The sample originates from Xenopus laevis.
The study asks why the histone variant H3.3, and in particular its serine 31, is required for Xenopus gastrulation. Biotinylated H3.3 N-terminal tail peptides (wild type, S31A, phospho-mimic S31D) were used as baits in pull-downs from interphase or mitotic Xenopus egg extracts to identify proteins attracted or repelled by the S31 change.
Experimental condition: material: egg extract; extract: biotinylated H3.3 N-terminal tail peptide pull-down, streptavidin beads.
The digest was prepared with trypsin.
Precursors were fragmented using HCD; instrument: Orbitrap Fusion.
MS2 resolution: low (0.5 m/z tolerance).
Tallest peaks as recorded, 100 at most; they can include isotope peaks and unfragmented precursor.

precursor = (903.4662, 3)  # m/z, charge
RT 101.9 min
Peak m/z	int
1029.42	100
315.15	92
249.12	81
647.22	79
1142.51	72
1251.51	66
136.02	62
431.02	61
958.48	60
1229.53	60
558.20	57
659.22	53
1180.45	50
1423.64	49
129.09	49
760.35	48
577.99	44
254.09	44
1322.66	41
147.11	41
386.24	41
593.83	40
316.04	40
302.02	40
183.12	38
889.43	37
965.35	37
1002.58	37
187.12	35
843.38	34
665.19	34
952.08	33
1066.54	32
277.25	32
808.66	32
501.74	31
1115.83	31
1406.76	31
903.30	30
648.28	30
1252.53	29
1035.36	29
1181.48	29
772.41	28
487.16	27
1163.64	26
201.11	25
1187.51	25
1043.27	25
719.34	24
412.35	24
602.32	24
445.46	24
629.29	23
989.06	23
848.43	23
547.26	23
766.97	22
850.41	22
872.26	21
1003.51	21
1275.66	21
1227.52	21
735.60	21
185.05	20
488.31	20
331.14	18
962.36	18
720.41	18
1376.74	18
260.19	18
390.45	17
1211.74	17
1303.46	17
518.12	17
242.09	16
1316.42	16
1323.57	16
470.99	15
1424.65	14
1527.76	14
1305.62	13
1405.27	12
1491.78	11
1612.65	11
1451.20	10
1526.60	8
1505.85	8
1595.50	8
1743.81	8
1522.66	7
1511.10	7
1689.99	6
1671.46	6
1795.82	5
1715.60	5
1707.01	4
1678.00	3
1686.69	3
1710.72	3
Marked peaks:
m/z 147.11: y1 +K
m/z 260.19: y2 +L
m/z 331.14: y3 +A
m/z 547.26: y5 +SE
m/z 648.28: y6 +T
m/z 719.34: y7 +A
m/z 850.41: y8 +M
m/z 965.35: y9 +D
m/z 1066.54: y10 +T
m/z 1180.45: y11 +N
m/z 1251.51: y12 +A
m/z 1322.66: y13 +A
m/z 1423.64: y14 +T
m/z 1522.66: y15 +V
m/z 1707.01: y17 +LA
m/z 277.25: b2 +YI
m/z 889.43: b8
m/z 1002.58: b9 +I
m/z 1743.81: b17
m/z 129.09: y1-18
m/z 242.09: y2-18
m/z 249.12: a2
m/z 558.20: b5-17 or b10(2+)
m/z 136.02: immonium Y
m/z 1003.51: b9 M+1
m/z 1181.48: y11 M+1
m/z 1252.53: y12 M+1
m/z 1323.57: y13 M+1
m/z 1424.65: y14 M+1
Best hit: YISNPNSIILAVTAANTDMATSEALK, very strong, 99%
Calculated mass: 2707.3738 Da
Precursor mass error: +1.1 ppm
Bond coverage: 17 of 25
Observed mass: 2707.377 Da
Order taken from the database: Y1-I2, S3-I8, L10-A11, S22-E23